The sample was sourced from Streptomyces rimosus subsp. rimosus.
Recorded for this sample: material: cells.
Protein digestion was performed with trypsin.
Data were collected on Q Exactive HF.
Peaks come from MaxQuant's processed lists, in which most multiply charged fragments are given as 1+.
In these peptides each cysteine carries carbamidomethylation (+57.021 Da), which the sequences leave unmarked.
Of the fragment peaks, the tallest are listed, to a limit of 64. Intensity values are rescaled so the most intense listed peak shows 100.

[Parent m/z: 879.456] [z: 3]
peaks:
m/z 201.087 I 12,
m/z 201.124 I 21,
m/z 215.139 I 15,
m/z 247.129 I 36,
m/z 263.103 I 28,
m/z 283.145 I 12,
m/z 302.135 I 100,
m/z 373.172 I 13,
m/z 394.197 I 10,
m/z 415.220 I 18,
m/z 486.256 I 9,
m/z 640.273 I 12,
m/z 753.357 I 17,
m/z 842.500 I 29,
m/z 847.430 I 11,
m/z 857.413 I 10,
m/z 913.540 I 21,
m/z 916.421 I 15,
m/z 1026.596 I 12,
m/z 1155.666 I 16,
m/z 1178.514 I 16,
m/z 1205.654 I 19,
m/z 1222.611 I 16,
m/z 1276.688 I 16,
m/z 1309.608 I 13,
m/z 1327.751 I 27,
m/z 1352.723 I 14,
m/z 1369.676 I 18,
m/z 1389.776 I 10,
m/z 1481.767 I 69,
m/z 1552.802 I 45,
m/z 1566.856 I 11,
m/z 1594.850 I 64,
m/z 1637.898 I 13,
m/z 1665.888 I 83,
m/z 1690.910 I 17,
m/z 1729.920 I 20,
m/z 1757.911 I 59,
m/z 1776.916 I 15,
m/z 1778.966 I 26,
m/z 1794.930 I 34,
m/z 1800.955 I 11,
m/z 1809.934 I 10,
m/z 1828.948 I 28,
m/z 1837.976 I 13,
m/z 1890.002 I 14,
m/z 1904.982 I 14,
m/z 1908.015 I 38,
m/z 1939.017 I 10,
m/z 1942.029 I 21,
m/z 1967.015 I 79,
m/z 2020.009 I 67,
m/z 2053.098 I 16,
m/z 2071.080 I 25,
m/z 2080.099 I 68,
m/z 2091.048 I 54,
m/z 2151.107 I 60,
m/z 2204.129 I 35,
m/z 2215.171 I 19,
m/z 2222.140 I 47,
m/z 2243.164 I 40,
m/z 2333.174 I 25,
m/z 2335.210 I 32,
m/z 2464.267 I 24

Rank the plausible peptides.
TAEIAPIQLRPHPHEFELYFDI, probability 99%

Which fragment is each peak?
247.129 -> y2 | 302.135 -> b3 | 394.197 -> y3 | 415.220 -> b4 | 486.256 -> b5 | 640.273 -> int. PHEFE | 753.357 -> int. PHEFEL | 1309.608 -> y10 | 1327.751 -> b12 | 1690.910 -> b15 | 1837.976 -> b16 | 1939.017 -> a17 | 1967.015 -> b17 | 2080.099 -> b18 | 2151.107 -> y17 | 2204.129 -> y18-H2O | 2215.171 -> a19 | 2222.140 -> y18 | 2243.164 -> b19 | 2335.210 -> y19 | 2464.267 -> y20

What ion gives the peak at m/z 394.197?
The peak at m/z 394.197 is assigned to y3, which represents the last 3 residues (FDI), charge 1+.